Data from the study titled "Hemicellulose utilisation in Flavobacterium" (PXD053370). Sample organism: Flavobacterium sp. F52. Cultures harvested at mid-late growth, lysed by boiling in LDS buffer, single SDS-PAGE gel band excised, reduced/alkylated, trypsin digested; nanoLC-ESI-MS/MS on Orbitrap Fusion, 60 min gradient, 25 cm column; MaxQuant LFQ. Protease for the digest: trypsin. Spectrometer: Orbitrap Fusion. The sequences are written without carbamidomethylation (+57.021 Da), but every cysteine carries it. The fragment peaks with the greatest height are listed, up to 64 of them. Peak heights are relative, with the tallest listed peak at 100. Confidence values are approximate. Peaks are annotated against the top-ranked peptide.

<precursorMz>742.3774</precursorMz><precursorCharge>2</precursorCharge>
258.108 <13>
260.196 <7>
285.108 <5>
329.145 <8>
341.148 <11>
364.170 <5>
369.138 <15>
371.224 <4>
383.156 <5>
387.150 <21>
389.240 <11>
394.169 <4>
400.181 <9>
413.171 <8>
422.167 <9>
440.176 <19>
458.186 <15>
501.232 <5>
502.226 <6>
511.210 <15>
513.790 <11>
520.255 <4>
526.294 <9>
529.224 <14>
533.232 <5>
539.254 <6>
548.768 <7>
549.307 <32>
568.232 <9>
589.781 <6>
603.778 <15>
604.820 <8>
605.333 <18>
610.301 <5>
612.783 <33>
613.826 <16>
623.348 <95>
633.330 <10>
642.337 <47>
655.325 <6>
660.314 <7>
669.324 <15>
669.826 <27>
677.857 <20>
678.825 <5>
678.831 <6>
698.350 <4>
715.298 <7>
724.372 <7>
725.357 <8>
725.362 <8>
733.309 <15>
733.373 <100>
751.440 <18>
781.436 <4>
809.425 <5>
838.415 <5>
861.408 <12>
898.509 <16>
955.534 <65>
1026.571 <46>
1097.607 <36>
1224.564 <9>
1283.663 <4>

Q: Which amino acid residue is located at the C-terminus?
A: K (lysine).

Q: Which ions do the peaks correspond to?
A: 258.108 b3; 260.196 y2; 329.145 int AGEA; 369.138 b4-18; 371.224 y3-18; 387.150 b4; 389.240 y3; 440.176 b5-18; 458.186 b5; 501.232 a6; 511.210 b6-18; 513.790 y9(2+); 526.294 y4; 529.224 b6; 539.254 b11-18(2+); 549.307 y10(2+); 568.232 b7-18; 603.778 b12-18(2+); 604.820 y11-18(2+); 605.333 y5-18; 612.783 b12(2+); 613.826 y11(2+); 623.348 y5; 633.330 y12-18(2+); 642.337 y12(2+); 660.314 b13-18(2+); 669.324 b13(2+); 677.857 y13(2+); 715.298 b8-18; 733.309 b8; 733.373 parent-18(2+); 751.440 y6; 861.408 b9; 898.509 y7; 955.534 y8; 1026.571 y9; 1097.607 y10; 1224.564 b12; 1283.663 y12

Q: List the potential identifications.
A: EAGEAAGFKPHELK
Confidence in the match: 99%

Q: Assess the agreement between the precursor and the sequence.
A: From the calculated m/z, 742.3806, an error of -4.3 ppm follows.

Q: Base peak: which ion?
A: mz=733.373; ion=parent-18(2+); description=the whole peptide after loss of water